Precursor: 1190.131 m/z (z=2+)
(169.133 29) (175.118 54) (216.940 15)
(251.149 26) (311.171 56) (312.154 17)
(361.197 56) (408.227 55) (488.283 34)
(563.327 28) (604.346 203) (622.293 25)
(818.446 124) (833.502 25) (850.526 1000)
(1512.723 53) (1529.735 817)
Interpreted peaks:
* 175.118 = y1 +R
* 850.526 = y8
* 1529.735 = b14
* 833.502 = y8-NH3
* 1512.723 = b14-NH3
Sequence: RLEAAFRSTPPGMDLSLAPPPR
Estimated confidence: possible, 60%
Also possible: something else [possible, 40%]
Precursor neutral mass: 2378.247 Da

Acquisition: The sample was obtained from Homo sapiens. Experimental condition: material: skin, forearm (sun-exposed); extract: cellular fraction (NaCl/CHAPS). Digestion was done with trypsin. MS/MS acquired on LTQ Orbitrap Velos.